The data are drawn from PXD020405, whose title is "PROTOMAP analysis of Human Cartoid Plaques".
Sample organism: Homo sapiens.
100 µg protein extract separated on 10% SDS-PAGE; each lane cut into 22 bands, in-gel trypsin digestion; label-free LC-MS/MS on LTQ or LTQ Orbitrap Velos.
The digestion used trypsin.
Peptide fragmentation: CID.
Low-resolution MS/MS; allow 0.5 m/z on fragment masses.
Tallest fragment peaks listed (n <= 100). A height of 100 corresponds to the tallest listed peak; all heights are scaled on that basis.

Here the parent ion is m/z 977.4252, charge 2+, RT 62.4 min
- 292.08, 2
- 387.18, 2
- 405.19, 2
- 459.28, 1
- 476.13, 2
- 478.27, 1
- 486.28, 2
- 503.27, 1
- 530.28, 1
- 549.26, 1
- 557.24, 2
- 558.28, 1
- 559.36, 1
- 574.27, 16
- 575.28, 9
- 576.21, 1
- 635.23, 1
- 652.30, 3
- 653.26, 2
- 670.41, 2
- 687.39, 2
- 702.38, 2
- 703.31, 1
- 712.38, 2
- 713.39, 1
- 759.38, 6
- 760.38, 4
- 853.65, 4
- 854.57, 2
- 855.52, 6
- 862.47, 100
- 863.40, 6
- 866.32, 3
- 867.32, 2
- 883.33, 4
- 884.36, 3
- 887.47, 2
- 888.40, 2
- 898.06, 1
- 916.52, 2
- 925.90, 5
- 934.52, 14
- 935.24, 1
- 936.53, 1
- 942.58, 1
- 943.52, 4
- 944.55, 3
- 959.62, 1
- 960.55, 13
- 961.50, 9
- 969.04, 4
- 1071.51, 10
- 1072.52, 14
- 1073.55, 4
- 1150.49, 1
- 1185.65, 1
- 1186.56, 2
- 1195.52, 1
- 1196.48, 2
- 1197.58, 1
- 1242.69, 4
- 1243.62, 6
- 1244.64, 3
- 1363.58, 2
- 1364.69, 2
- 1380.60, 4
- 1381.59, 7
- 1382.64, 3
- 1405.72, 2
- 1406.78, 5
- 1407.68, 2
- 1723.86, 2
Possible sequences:
1. C(+57.02)APGYYGNPSQGQPC(+57.02)QR(+14.02) | 85%
2. another sequence or form | 15%
Chemical formula: C81H120N26O27S2
Theoretical neutral mass: 1952.8258 Da
Mass error: +5.2 ppm
Explained intensity: 16%
Bond coverage: 7 of 16
Source protein: Basement membrane-specific heparan sulfate proteoglycan core protein (HSPG2, P98160)
Protein positions: 1249-1265
Organism: Homo sapiens
Precursor neutral mass: 1952.836 Da
Order not shown by the fragments: C1-Y5, G7-N8, P9-S10, P14-R17
Assignments: 574.27 = y4 | 702.38 = y5 | 759.38 = y6 | 887.47 = y7 | 1071.51 = y9 | 1242.69 = y11 | 1405.72 = y12 | 883.33 = b8 | 1195.52 = b11 | 1380.60 = b13 | 557.24 = y4-NH3 | 866.32 = b8-NH3